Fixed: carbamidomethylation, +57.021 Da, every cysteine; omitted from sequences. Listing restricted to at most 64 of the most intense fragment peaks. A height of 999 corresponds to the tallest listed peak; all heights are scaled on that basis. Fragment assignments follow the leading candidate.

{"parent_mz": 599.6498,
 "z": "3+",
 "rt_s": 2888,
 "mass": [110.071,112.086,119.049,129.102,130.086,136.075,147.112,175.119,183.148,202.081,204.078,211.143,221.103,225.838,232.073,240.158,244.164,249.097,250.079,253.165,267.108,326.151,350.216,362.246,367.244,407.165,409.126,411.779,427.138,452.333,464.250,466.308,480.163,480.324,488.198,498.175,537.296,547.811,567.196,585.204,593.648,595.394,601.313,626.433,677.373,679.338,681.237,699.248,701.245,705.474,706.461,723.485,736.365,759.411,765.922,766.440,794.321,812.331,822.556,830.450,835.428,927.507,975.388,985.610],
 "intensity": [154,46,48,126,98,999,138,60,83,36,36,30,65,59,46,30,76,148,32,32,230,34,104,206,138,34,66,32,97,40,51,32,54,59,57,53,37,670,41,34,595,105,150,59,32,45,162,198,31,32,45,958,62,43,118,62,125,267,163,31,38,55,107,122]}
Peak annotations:
- y1, 147.11
- y2, 244.16
- y5, 626.43
- y6, 723.49
- y6^2+, 362.25
- y7, 822.56
- y7^2+, 411.78
- y8, 985.61
- y13^2+, 765.92
- b2, 267.11
- b3, 427.14
- b4, 498.18
- b5, 585.20
- b6, 699.25
- b7, 812.33
- b8, 975.39
- b8^2+, 488.20
- y1-18, 129.10
- y1-17, 130.09
- y6-17, 706.46
- b2-18, 249.10
- b3-18, 409.13
- b4-18, 480.16
- b5-18, 567.20
- b6-18, 681.24
- b7-18, 794.32
- precursor-18^3+, 593.65
- int. PI-28, 183.15
- int. SN, 202.08
- int. CA-28, 204.08
- int. PI, 211.14
- int. CA, 232.07
- int. PIR, 367.24
- int. VPIR, 466.31
- int. PIRL, 480.32
- Imm-H, 110.07
- Imm-R-17, 112.09
- Imm-Y, 136.08
Peptide: EHCASNIYVPIRLPK
Estimated confidence: 99%
Chemical formula: C80H129N23O22S | Error: -7.1 ppm | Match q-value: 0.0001 | Source protein: Actin-related protein 5 (ACTR5, Q9H9F9) | Location: 567-581 | Protein's organism: Homo sapiens | Measured neutral mass: 1795.928 Da | Stretches of unproven order: E1-H2, I11-L13

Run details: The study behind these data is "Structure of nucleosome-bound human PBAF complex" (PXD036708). The sample originates from Homo sapiens. Structural study of the recombinant 13-subunit human PBAF chromatin remodeling complex bound to an in vitro acetylated nucleosome in the ADP-BeF3 state. Cross-linking mass spectrometry of the PBAF-nucleosome complex supported cryo-EM model building; the three runs are repeat injections of one cross-linked sample. Conditions of this sample: strain: Expi293F; material: purified recombinant PBAF complex bound to acetylated nucleosome; treatment: DSS cross-linking with ADP-BeF3. Proteolytic enzyme: trypsin. Instrument used: Q Exactive. Fragmentation used: HCD.